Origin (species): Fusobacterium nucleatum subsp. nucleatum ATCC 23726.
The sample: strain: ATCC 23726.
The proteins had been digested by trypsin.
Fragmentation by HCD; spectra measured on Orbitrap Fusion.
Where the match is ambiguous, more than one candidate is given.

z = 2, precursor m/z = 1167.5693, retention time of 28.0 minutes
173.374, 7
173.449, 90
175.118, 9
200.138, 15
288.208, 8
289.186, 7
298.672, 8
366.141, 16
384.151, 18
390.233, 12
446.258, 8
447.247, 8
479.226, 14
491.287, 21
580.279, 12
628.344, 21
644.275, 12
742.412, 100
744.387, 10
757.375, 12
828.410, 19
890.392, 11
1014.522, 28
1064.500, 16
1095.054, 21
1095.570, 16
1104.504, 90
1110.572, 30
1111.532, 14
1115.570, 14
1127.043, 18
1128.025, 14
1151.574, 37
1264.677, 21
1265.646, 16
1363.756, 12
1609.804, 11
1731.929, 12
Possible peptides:
* QGQSLM(+15.99)M(+15.99)YVIHSVAEHTTAAK (prob. 0.99)
Chemical formula: C99H160N28O33S2; Mass error: +4.1 ppm; Matched intensity: 29%; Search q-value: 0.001; Protein: FAD dependent oxidoreductase (fixC, D5REM2); Protein positions: 399-419; Protein's organism: Fusobacterium nucleatum; Measured neutral mass: 2333.124 Da; Order not shown by the fragments: Q1-Y8, S12-V13, A19-K21
Peak assignments: 200.138: y2-H2O, 289.186: y3, 384.151: b4-NH3, 390.233: y4, 491.287: y5, 628.344: y6, 644.275: b6-NH3, 757.375: y7, 828.410: y8, 1014.522: y10, 1151.574: y11, 1264.677: y12, 1363.756: y13